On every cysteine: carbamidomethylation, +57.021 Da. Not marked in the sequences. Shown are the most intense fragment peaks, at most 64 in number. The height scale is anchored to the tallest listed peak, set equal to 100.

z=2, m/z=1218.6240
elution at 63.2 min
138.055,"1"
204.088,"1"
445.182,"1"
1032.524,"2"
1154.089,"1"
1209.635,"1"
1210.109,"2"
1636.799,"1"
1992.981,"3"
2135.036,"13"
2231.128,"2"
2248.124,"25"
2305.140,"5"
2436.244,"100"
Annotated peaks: 1992.981 -> b18; 2135.036 -> b20; 2248.124 -> b21; 2305.140 -> b22; 2231.128 -> b21-NH3; 1209.635 -> prec-H2O 2+; 1210.109 -> prec-NH3 2+; 2436.244 -> prec
Candidate: DKETCFAEEGKKLVAASQAALGL
Assignment confidence: low, 60%
Measured neutral mass: 2435.233 Da

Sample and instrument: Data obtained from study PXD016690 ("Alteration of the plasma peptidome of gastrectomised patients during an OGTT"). Material from Homo sapiens was analysed. Experimental condition: material: blood plasma; extract: acetonitrile precipitation and HLB solid-phase extraction (peptides). Digestion protocol: none (no protease). The instrument was Q Exactive.